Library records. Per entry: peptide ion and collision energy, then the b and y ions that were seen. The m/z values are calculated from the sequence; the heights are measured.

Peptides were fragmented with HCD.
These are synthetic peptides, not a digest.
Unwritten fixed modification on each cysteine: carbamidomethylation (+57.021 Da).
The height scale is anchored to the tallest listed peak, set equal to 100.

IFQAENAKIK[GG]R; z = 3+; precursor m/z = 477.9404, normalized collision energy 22
261.160	15 b2
389.218	3 b3
422.262	1 y6 2+
486.783	4 y7 2+
522.301	27 y8 2+
586.331	100 y9 2+
659.865	61 y10 2+

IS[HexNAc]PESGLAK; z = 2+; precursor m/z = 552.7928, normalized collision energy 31
147.113	7 y1
218.150	2 y2
331.234	2 y3
351.195	52 y7 2+
388.255	9 y4
475.287	15 y5
604.330	3 y6
701.383	100 y7
991.494	3 y8

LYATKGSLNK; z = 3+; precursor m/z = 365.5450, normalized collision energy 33
147.113	43 y1
261.156	38 y2
277.155	6 b2
323.698	17 y6 2+
374.222	24 y7 2+
409.740	27 y8 2+
461.272	12 y4
491.272	7 y9 2+
518.293	100 y5
634.356	3 b6
646.388	40 y6
721.388	2 b7
747.436	29 y7
818.473	14 y8

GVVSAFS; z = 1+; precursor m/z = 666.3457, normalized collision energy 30
106.050	27 y1
253.118	98 y2
256.166	71 b3
343.198	57 b4
411.187	63 y4
414.235	100 b5
510.256	29 y5
561.303	82 b6

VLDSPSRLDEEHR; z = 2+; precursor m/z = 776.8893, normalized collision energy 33
175.119	27 y1
213.160	4 b2
312.178	40 y2
328.187	3 b3
415.219	1 b4
441.220	8 y3
569.784	5 y9 2+
570.263	24 y4
613.300	100 y10 2+
670.813	4 y11 2+
685.290	3 y5
689.833	2 b12 2+
755.405	2 b7
798.374	4 y6
983.516	17 b9
1112.558	6 b10
1241.601	19 b11
1378.660	9 b12

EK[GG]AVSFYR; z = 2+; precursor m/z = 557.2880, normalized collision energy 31
175.119	7 y1
315.166	7 b5 2+
338.182	9 y2
372.188	6 b2
443.225	4 b3
485.251	13 y3
492.767	5 y7 2+
572.283	76 y4
671.351	44 y5
742.388	100 y6

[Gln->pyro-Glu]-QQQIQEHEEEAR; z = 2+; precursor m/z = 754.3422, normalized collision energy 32
175.119	11 y1
240.098	34 b2
246.156	29 y2
368.156	100 b3
375.199	11 y3
385.675	6 y6 2+
450.196	1 y7 2+
481.241	21 b4
504.241	21 y4
514.226	7 y8 2+
570.768	13 y9 2+
609.299	2 b5
633.284	25 y5
634.797	4 y10 2+
738.342	5 b6
770.343	50 y6
875.401	7 b7
899.385	42 y7
1004.443	5 b8
1027.444	59 y8
1133.486	4 b9
1140.528	16 y9
1262.528	6 b10
1268.587	2 y10
1333.566	2 b11

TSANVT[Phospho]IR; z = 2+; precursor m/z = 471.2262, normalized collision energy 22
175.119	14 y1
189.087	63 b2
260.124	5 b3
288.203	17 y2
341.668	4 y5 2+
374.167	10 b4
377.186	14 y6 2+
420.702	19 y7 2+
469.217	27 y3
473.235	9 b5
568.285	19 y4
682.328	49 y5
753.365	100 y6
840.398	16 y7

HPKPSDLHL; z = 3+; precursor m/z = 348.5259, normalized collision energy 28
132.102	26 y1
230.637	4 b4 2+
235.119	44 b2
269.161	59 y2
331.666	15 b6 2+
341.182	16 y6 2+
363.214	9 b3
382.245	22 y3
388.208	14 b7 2+
405.229	9 y7 2+
453.756	13 y8 2+
456.738	14 b8 2+
497.272	11 y4
547.299	2 b5
584.304	22 y5
662.326	10 b6
681.357	100 y6
775.410	20 b7
809.452	4 y7